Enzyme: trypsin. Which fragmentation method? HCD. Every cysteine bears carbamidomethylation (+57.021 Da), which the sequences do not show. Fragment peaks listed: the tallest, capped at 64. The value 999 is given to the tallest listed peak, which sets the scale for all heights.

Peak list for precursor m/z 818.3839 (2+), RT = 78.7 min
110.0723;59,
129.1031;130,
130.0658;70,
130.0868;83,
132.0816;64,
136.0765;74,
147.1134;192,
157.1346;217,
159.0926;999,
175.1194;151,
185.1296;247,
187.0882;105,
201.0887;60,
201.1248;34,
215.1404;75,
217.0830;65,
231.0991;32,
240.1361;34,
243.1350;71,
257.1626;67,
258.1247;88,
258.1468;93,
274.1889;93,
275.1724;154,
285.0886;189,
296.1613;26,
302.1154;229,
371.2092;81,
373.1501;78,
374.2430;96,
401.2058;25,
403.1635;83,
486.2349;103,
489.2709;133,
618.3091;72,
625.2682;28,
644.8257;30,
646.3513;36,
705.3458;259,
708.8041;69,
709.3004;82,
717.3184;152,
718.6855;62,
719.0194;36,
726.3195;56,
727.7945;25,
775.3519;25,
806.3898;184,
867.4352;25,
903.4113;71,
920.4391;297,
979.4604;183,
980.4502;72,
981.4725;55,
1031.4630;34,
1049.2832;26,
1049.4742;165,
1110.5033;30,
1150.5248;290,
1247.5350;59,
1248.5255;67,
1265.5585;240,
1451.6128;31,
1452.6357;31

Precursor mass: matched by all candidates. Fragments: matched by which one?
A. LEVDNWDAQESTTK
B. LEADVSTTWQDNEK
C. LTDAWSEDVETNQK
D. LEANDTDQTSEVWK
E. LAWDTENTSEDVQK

Option E. Matching b and y ions: 2 for A, 2 for B, 6 for C, 2 for D and 16 for E.

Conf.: 0.99
Marked peaks:
* 147.1134 = y1
* 275.1724 = y2
* 374.2430 = y3
* 489.2709 = y4
* 618.3091 = y5
* 705.3458 = y6
* 806.3898 = y7
* 920.4391 = y8
* 1049.4742 = y9
* 1150.5248 = y10
* 1265.5585 = y11
* 1451.6128 = y12
* 726.3195 = y12^2
* 185.1296 = b2
* 371.2092 = b3
* 486.2349 = b4
* 129.1031 = y1-18
* 130.0868 = y1-17
* 257.1626 = y2-18
* 258.1468 = y2-17
* 903.4113 = y8-17
* 1031.4630 = y9-18
* 1247.5350 = y11-18
* 1248.5255 = y11-17
* 717.3184 = y12-18^2
* 157.1346 = a2
* 217.0830 = int DT
* 231.0991 = int TE
* 258.1247 = int AW
* 302.1154 = int WD
* 373.1501 = int AWD
* 403.1635 = int WDT
* 159.0926 = immonium W